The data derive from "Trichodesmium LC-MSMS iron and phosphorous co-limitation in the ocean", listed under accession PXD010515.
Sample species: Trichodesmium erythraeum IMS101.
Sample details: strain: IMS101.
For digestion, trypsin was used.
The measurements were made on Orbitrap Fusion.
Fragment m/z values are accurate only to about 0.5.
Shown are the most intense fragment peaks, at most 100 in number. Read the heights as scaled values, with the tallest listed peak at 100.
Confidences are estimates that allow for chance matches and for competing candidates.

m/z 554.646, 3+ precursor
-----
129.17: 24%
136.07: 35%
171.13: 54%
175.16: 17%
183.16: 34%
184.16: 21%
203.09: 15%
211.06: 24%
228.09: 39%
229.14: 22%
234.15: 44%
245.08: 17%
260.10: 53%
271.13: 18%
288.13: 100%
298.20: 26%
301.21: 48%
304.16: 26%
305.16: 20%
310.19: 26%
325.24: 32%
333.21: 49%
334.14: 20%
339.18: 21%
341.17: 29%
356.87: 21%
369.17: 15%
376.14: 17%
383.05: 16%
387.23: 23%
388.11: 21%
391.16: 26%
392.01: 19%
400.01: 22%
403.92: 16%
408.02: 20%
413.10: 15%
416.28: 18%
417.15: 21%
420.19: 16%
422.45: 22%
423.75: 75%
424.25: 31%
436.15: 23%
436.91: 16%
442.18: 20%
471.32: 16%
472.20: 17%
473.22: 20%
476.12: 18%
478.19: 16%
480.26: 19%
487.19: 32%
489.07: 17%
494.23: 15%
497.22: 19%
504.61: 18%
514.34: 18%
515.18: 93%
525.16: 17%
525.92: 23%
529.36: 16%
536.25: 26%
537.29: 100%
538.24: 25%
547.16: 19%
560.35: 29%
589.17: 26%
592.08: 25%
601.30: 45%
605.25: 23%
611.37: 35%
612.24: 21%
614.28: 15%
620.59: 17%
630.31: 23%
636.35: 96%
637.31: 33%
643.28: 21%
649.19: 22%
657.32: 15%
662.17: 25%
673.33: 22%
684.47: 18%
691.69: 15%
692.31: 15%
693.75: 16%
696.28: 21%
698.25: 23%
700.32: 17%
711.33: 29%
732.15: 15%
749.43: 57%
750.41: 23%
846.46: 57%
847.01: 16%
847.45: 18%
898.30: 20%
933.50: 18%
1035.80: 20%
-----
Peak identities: y5 (537.29) | b2 (288.13) | y6 (636.35) | b4 (515.18) | y8 2+ (423.75) | y8 (846.46) | y7 (749.43) | a2 (260.10) | y3 (333.21) | y2 (234.15) | y6 13C (637.31) | b6-H2O (711.33) | y5 13C (538.24) | b11 2+ (592.08) | b3 (387.23) | y7 13C (750.41) | b4-H2O (497.22) | y4 (480.26) | y9 (933.50) | b3-H2O (369.17)
Candidates, best first: {"TWVQITSPIVGFVSK": "99%"}
PTMs: none
Molecular formula: C79H124N18O21
Calculated monoisotopic mass: 1660.9188 Da
Matched intensity: 35%
Backbone bonds with an ion: 11 of 14
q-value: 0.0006
Species: Trichodesmium erythraeum
Residues whose order the peaks leave open: T1-W2, I5-T6, S14-K15